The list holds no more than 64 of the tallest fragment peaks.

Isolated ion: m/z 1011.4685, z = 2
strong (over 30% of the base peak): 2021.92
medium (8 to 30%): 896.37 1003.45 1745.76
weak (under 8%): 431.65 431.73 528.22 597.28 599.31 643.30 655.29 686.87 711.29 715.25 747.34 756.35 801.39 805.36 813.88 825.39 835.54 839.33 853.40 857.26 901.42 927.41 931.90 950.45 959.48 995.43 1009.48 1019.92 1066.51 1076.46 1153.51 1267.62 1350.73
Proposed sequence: YLHNNNISAVGQNDFC[Carbamidomethyl]R
Probability correct: 90%
Other contenders: -
Mods: carbamidomethylation on C16 | Error: +2.5 ppm | Matched intensity: 71%
Interpreted peaks: 711.29 y5; 839.33 y6; 896.37 y7; 995.43 y8; 1153.51 y10; 1745.76 y15; 756.35 b6; 1009.48 b9-H2O; 2021.92 p

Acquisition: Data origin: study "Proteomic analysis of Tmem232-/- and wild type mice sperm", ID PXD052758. Sample source (organism): Mus musculus. Experimental condition: material: sperm from caudal epididymis; time: 8 weeks old; multiplexed genotypes: Tmem232 knockout and wild type. Digestion of the proteins employed trypsin. MS/MS acquired on timsTOF Pro. Multiply charged fragments may be listed at their singly charged m/z, since the data were charge-deconvoluted.